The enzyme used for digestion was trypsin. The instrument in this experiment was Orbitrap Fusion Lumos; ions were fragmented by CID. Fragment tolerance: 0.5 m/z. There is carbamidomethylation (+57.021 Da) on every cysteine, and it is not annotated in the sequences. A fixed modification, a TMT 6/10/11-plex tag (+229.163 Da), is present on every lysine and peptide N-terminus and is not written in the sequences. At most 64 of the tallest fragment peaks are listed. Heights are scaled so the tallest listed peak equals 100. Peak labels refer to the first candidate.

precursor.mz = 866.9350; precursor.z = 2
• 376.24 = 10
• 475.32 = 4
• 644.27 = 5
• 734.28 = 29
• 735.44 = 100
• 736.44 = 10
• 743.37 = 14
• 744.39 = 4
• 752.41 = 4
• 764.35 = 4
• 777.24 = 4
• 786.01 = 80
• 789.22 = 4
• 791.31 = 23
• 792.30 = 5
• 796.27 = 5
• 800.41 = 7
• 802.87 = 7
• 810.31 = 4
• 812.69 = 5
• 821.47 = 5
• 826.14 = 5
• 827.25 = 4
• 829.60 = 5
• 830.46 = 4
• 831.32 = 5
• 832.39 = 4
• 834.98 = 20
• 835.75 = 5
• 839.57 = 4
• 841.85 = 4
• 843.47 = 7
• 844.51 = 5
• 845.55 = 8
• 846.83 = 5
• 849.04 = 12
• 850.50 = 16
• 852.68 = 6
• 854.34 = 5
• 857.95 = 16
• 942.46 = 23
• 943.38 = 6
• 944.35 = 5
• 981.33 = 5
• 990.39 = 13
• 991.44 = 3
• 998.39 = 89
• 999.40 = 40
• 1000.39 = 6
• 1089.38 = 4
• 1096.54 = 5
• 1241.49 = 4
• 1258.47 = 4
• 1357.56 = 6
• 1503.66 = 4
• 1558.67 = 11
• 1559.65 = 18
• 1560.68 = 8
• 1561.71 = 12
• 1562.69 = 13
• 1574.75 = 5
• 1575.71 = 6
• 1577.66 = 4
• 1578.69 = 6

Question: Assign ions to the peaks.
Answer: {"y_1": 376.24, "y_2": 475.32, "y_4": 735.44, "y_5": 850.50, "b_5": 796.27, "b_7": 998.39, "b_9": 1258.47, "b_10": 1357.56, "parent-H2O++": 857.95, "y_4 iso1": 736.44, "b_7 iso1": 999.40}

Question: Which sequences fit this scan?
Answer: DFCGSSDPYVK
Conf.: 0.98

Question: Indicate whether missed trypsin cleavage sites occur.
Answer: No, none.

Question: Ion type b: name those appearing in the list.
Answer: b5, b7, b9 and b10.